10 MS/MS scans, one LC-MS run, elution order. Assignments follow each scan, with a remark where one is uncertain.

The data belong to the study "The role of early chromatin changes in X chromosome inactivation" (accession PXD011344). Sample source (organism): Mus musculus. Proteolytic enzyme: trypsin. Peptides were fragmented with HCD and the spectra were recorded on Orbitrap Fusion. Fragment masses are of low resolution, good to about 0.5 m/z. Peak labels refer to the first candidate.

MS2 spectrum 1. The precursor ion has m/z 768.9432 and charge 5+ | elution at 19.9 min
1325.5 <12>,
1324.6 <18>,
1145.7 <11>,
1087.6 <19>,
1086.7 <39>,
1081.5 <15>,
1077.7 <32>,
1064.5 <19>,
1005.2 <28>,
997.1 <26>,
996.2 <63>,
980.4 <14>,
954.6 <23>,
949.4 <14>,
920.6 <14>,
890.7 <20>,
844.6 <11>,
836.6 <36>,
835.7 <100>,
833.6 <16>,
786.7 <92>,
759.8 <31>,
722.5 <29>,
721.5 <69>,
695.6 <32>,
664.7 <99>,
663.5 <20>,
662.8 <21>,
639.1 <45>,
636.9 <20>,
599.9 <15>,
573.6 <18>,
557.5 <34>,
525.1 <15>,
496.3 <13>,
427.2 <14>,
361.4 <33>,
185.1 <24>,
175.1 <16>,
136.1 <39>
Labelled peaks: 496.3 [y4]; 721.5 [y6 +PQ]; 361.4 [y6^2]; 920.6 [y8 +AQ]; 525.1 [y9^2 +Q]; 1145.7 [y10 +P]; 573.6 [y10^2]; 835.7 [y14^2]; 833.6 [b15^2]; 954.6 [b17^2 +NQ]; 636.9 [b17^3]; 1005.2 [b18^2 +T]; 1086.7 [b19^2 +Y]; 996.2 [b18-18^2]; 1077.7 [b19-18^2]; 175.1 [y1 or b2]; 786.7 [y14-98^2 or y13^2]; 890.7 [b16^2 or y23-98^3]; 136.1 [Imm-Y]; 722.5 [y6 isotope]
Interpretation: SSEPVREDSSGMHHENQTYPPYS(ph)PQAQPQAIHR
Match probability: 50%
Alternative assignments: SSEPVREDSSGMHHENQTYPPY(ph)SPQAQPQAIHR (40%)

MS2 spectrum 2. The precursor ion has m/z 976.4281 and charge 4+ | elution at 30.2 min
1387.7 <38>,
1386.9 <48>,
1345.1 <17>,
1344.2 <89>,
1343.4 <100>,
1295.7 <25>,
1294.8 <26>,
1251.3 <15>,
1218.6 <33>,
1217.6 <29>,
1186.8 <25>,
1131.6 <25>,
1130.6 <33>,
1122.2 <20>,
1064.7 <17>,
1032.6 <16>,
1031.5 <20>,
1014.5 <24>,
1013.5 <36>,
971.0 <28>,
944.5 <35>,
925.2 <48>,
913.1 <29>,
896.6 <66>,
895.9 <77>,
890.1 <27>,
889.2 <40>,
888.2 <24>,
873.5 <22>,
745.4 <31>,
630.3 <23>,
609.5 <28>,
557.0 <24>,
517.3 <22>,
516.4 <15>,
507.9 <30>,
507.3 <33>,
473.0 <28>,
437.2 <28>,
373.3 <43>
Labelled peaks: 373.3 [y3 +PEK]; 913.1 [y16^2]; 1064.7 [y19^2 +SES]; 1122.2 [y20^2 +D]; 1186.8 [y21^2 +E]; 1251.3 [y22^2 +E]; 1294.8 [y23^2 +S]; 1343.4 [y24^2 +P]; 895.9 [y24^3]; 1386.9 [y25^2 +S]; 925.2 [y25^3]; 517.3 [b5]; 630.3 [b6 +L]; 745.4 [b7 +D]; 873.5 [b8 +Q]; 437.2 [b8^2]; 944.5 [b9 +A]; 473.0 [b9^2]; 1031.5 [b10 +S]; 516.4 [b10^2]; 1130.6 [b11 +V]; 1217.6 [b12 +S]; 609.5 [b12^2]; 888.2 [b17^2]; 1013.5 [b10-18 or b29^3]; 1032.6 [b10 isotope]
Interpretation: RASSDLDQASVSPSEEDSESPSESEKTSDQDFTPEK with an M+1 precursor
Match probability: 98%
Formula: C157H245N43O73; Theoretical neutral mass: 3900.6781 Da; Residues whose order the peaks leave open: R1-D5, S18-S20, P21-T33, P34-K36

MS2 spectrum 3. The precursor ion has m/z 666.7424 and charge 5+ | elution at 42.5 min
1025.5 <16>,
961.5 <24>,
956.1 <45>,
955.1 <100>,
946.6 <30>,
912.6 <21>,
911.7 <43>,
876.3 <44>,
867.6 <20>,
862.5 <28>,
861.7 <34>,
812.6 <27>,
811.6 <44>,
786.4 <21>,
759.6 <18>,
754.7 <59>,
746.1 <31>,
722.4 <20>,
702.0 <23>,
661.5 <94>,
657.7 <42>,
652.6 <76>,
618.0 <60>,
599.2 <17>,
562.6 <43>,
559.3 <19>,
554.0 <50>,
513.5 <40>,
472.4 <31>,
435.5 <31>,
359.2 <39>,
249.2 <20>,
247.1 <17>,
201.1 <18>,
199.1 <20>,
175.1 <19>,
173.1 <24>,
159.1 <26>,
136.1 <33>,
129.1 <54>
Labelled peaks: 559.3 [y5]; 1025.5 [y9]; 513.5 [y9^2]; 811.6 [y14^2]; 876.3 [y15^2 +E]; 955.1 [y17^2 +SA]; 173.1 [b3^2 +KSE]; 554.0 [b9^2]; 618.0 [b10^2 +Q]; 661.5 [b11^2 +S]; 129.1 [y1-18]; 199.1 [b2-17]; 472.4 [y4 or b8^2]; 754.7 [b13^2 or y13^2]; 911.7 [y16^2 or b16^2]; 136.1 [Imm-Y]
Interpretation: KSERLELSYQSVSAENLQLQHSLESSTHK with an M+1 precursor
Match probability: 95%
Formula: C141H230N42O51; Theoretical neutral mass: 3327.6695 Da; Residues whose order the peaks leave open: K1-E3, R4-Y9, S13-A14, N16-Q20, H21-E24, S25-K29

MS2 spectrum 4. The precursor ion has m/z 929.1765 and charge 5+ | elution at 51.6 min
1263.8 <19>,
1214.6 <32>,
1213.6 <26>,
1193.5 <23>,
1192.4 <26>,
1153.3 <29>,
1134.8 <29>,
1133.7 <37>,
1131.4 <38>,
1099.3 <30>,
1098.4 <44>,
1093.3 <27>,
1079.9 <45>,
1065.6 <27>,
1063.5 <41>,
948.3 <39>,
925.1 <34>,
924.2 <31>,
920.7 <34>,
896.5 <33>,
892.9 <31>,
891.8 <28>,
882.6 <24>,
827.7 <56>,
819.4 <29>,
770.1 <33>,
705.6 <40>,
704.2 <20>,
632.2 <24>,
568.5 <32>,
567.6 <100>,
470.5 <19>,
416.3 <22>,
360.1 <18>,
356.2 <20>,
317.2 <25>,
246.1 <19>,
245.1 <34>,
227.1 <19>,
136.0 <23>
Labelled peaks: 470.5 [y9^2]; 1133.7 [y11 +PP]; 567.6 [y11^2]; 632.2 [y12^2 +E]; 705.6 [y13^2 +F]; 770.1 [y14^2 +E]; 827.7 [y15^2 +D]; 920.7 [y24^3]; 704.2 [b6]; 819.4 [b7 +D]; 948.3 [b8 +E]; 1063.5 [b9 +D]; 1192.4 [b10 +E]; 356.2 [b3-17]; 1134.8 [y11 isotope]; 1193.5 [b10 isotope]
Interpretation: KEDSDEDEDEEDEDDSDEDEDDEEEDEFEPPIVKGVKPAK with an M+1 precursor
Match probability: 90%
Formula: C188H278N44O93; Theoretical neutral mass: 4639.8377 Da; Residues whose order the peaks leave open: K1-E6, E11-S16, D17-E25, I32-K40

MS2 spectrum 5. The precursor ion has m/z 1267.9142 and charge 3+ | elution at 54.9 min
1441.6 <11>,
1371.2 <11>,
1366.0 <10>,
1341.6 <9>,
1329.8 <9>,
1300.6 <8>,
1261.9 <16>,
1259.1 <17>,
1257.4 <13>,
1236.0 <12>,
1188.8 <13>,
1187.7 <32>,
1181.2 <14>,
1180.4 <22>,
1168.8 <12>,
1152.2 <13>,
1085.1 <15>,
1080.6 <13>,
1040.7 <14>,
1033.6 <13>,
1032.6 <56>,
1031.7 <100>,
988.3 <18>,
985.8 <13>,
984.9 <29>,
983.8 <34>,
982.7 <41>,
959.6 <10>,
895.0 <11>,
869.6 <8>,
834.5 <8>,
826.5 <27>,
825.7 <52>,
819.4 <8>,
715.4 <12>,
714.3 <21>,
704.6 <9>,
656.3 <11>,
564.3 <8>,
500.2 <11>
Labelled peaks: 825.7 [y15^2]; 988.3 [y18^2 +PLD]; 656.3 [b6]; 819.4 [b7 +Y]; 834.5 [b16^2]; 1031.7 [y19^2 or b29^3]; 1080.6 [y10 or b10]
Interpretation: RGDVLDYSSSGVSTNEASPLDPITEEDEKSDQSGSK with an M+2 precursor
Match probability: 85%
Formula: C155H247N43O68; Theoretical neutral mass: 3798.7192 Da; Residues whose order the peaks leave open: R1-D6, S8-E16, A17-S18, P19-D21, P22-K36

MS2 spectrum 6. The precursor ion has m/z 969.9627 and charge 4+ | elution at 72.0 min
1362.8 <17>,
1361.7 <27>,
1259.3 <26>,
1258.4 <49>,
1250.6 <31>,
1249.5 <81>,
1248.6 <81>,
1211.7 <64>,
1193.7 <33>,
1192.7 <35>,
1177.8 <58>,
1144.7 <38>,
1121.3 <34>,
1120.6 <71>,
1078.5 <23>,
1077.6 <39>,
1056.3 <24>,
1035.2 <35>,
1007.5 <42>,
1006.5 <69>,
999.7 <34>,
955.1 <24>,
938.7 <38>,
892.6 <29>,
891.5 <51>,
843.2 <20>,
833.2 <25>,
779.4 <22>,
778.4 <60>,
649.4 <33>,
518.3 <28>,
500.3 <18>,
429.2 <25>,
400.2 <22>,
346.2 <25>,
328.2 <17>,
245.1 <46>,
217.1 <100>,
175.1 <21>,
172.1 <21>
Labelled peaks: 175.1 [y1 +R]; 649.4 [y5]; 778.4 [y6 +E]; 891.5 [y7 +I]; 1006.5 [y8 +D]; 1077.6 [y9 +A]; 1248.6 [y11 +GN]; 1361.7 [y12 +L]; 1035.2 [y30^3]; 1177.8 [y35^3]; 1211.7 [y36^3 +T]; 245.1 [b2 +ML]; 346.2 [b3 +T]; 1258.4 [b26^2]; 400.2 [y3-17]; 843.2 [y23-18^3]; 328.2 [b3-18]; 429.2 [b4-18]; 217.1 [a2]; 500.3 [b5-18 or y4-18]; 518.3 [y4 or b5]; 1120.6 [y33^3 or b34^3]; 779.4 [y6 isotope]; 892.6 [y7 isotope]; 1007.5 [y8 isotope]; 1078.5 [y9 isotope]; 1362.8 [y12 isotope]
Interpretation: MLTTAGQAAVGSGDAHGDRSVFADAQLGNADIEMTLER with an M+1 precursor
Match probability: 65%
Alternative assignments: MLTTAGQAAVGSGDAHGDRSVFADAQLGN(deam)ADIEMTLER (5%); MLTTAGQAAVGSGDAHGDR(cit)SVFADAQLGNADIEMTLER (5%)

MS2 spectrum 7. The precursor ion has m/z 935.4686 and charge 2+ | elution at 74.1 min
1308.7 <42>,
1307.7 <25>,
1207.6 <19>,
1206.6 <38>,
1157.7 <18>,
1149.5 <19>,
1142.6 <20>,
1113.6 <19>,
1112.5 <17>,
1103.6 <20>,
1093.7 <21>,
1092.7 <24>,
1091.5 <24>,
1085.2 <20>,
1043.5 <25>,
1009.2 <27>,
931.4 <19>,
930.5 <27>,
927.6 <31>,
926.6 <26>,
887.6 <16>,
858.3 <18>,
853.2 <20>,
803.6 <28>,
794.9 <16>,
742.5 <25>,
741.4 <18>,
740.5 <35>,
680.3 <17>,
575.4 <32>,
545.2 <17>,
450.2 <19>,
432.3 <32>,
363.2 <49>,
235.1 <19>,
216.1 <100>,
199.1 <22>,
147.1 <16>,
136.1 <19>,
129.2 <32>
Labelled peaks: 740.5 [y6]; 1091.5 [y9 +GMY]; 1206.6 [y10 +N(deam)]; 1307.7 [y11 +T]; 216.1 [b2 +SQ]; 363.2 [b3 +F]; 450.2 [b4 +S]; 803.6 [b14^2]; 853.2 [b15^2 +V]; 199.1 [b2-17]; 432.3 [b4-18]; 545.2 [b5-18]; 1112.5 [b10-18]; 926.6 [p-18^2]; 136.1 [Imm-Y]; 741.4 [y6 isotope]; 1207.6 [y10 isotope]
Interpretation: SQFSLTN(deam)GMYPHKLVF
Match probability: 90%
Formula: C87H128N20O24S; Theoretical neutral mass: 1868.9131 Da; Residues whose order the peaks leave open: S1-Q2, G8-Y10, P11-L14

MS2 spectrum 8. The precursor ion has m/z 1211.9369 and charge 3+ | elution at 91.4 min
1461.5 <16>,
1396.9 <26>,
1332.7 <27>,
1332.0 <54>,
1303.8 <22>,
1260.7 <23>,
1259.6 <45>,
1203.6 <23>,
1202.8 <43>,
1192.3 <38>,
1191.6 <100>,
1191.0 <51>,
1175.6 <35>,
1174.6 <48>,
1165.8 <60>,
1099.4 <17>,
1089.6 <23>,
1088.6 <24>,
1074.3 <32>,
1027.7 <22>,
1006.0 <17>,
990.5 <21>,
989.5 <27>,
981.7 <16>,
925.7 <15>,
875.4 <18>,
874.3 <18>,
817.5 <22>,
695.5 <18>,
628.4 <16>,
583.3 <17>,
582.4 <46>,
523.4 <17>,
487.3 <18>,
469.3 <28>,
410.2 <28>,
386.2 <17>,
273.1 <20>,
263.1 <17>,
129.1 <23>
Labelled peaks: 874.3 [y8]; 981.7 [y18^2]; 1074.3 [y20^2 +GE]; 1202.8 [y23^2 +SGL]; 1332.0 [y26^2 +GSN]; 1396.9 [y27^2 +E]; 1461.5 [y28^2 +E]; 273.1 [b3 +GSQ]; 386.2 [b4 +L]; 487.3 [b5 +T]; 1165.8 [b23^2]; 129.1 [y1-18]; 628.4 [y6-18]; 469.3 [b5-18]; 582.4 [b6-18]; 695.5 [b7-18]; 1303.8 [y12 or y25^2]
Interpretation: GSQLTILEEGSNSGLGEETNDAQKPGFLN(deam)ELLSGK
Match probability: 65%
Alternative assignments: GSQLTILEEGSNSGLGEETNDAQKPGFLNELLSGK with an M+1 precursor (15%)

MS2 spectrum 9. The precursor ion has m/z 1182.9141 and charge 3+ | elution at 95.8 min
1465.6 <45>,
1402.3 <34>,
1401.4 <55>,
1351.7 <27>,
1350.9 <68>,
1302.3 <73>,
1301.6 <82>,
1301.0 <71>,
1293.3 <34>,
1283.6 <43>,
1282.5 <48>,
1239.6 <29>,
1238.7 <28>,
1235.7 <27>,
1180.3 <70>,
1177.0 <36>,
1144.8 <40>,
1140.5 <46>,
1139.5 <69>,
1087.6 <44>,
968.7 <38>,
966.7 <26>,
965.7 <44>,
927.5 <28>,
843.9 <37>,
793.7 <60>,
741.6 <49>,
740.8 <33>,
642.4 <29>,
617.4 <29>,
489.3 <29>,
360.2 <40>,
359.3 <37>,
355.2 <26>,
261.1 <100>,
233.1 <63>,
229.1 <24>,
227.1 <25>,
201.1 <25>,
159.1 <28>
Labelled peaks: 359.3 [y3 +IAR]; 1139.5 [y11]; 1238.7 [y12 +V]; 793.7 [y15^2 +PLH]; 843.9 [y16^2 +T]; 965.7 [y18^2 +GW]; 1144.8 [y21^2 +DNE]; 1180.3 [y22^2 +A]; 1301.6 [y24^2 +NQ]; 1350.9 [y25^2 +V]; 1401.4 [y26^2 +T]; 1465.6 [y28^2 +GA]; 261.1 [b2 +FL]; 360.2 [b3 +V]; 489.3 [b4 +E]; 617.4 [b5 +Q]; 1239.6 [b23^2]; 229.1 [y2-17]; 927.5 [b9-18]; 233.1 [a2]; 159.1 [Imm-W]; 1140.5 [y11 isotope]
Interpretation: FLVEQGATVNQADNEGWTPLHVAASCGYLDIAR with an M+1 precursor
Match probability: 90%
Alternative assignments: FLVEQGATVNQADN(deam)EGWTPLHVAASCGYLDIAR (10%)
Formula: C156H237N43O50S; Theoretical neutral mass: 3544.7045 Da; Residues whose order the peaks leave open: F1-L2, G6-A7, N10-Q11, D13-E15, G16-W17, P19-H21, A24-D30, I31-R33

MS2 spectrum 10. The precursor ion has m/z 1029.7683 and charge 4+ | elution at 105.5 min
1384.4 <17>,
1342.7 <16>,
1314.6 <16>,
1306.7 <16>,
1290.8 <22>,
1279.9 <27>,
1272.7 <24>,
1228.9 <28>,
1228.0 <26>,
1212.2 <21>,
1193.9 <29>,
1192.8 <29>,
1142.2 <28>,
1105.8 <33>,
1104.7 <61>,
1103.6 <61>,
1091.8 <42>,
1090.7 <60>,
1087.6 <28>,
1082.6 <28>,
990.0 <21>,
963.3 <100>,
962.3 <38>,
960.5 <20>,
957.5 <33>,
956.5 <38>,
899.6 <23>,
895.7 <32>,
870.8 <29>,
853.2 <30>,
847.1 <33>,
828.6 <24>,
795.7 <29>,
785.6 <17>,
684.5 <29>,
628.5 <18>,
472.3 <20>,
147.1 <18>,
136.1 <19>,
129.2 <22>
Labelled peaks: 147.1 [y1 +K]; 684.5 [y6]; 785.6 [y7 +T]; 899.6 [y8 +N]; 956.5 [y9 +G]; 1103.6 [y10 +F]; 962.3 [b16^2]; 1090.7 [b19^2 +TGV]; 1192.8 [b21^2 +FG]; 795.7 [b21^3]; 1228.0 [b22^2 +A]; 853.2 [b23^3 +T]; 1314.6 [b24^2 +A]; 129.2 [y1-18]; 1306.7 [y27-18^2]; 1272.7 [y12-17 or y37^3]; 1342.7 [b25^2 or y13-18]; 136.1 [Imm-Y]
Interpretation: NWYQGDNHNKPMNPLITGVFGATAGAASVFGNTPLDVIK with an M+1 precursor
Match probability: 85%
Formula: C185H280N50O55S; Theoretical neutral mass: 4114.0371 Da; Residues whose order the peaks leave open: N1-I16, T17-V19, F20-G21, G25-V29, P34-I38